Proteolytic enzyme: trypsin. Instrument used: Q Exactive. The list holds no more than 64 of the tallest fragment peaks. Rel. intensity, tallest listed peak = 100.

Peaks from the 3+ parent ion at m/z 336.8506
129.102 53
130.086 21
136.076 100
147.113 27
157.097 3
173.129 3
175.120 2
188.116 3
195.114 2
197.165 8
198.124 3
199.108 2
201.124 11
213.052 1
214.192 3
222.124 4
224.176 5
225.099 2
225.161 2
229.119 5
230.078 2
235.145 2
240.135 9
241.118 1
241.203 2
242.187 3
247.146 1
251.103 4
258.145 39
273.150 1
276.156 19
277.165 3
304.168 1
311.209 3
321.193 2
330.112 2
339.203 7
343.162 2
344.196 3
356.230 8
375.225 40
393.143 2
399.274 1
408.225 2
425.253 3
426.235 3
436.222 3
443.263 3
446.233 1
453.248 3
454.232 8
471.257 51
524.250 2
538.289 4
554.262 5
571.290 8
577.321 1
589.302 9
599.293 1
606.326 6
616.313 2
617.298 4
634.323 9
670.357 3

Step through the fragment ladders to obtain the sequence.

In neutral form, the 3+ precursor at m/z 336.8506 has a mass of 1007.530 Da.

y ions read from the C-terminal end; the starting point is water plus a proton (19.018):
y1 147.113: +128.095 = K
y2 276.156: +129.043 = E
y3 375.225: +99.069 = V
y4 538.289: +163.064 = Y
The whole peptide (MH+) lies 470.25 above the last y ion, matching a stretch of undetermined residues

b-ion series, N-terminus onward, starting at 1.007 (a proton):
b2 242.187: +241.180 = possibly K + L/I
b3 356.230: +114.043 = N
b4 471.257: +115.027 = D
b5 634.323: +163.066 = Y
MH+ less water exceeds the last b ion by 356.20, corresponding to a stretch of undetermined residues

So far the sequence reads [241.180]NDYVEK, with masses in place of the unread parts.

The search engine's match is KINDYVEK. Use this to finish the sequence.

241.180: KI, 241.179 by calculation
Whole peptide: calculated 1007.529 Da, measured 1007.530.

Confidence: 99%
Marked peaks:
y1-H2O 129.102
y1-NH3 130.086
imm. Y 136.076
y1 147.113
y3++ 188.116
internal-VE-CO 201.124
a2 214.192
b2-H2O 224.176
b2-NH3 225.161
internal-VE 229.119
internal-ND 230.078
b2 242.187
y2-H2O 258.145
y2 276.156
b3-NH3 339.203
internal-IND 343.162
b3 356.230
y3 375.225
internal-NDY 393.143
a4 443.263
b4-H2O 453.248
b4-NH3 454.232
b4 471.257
y4 538.289
a5 606.326
b5-H2O 616.313
b5-NH3 617.298
b5 634.323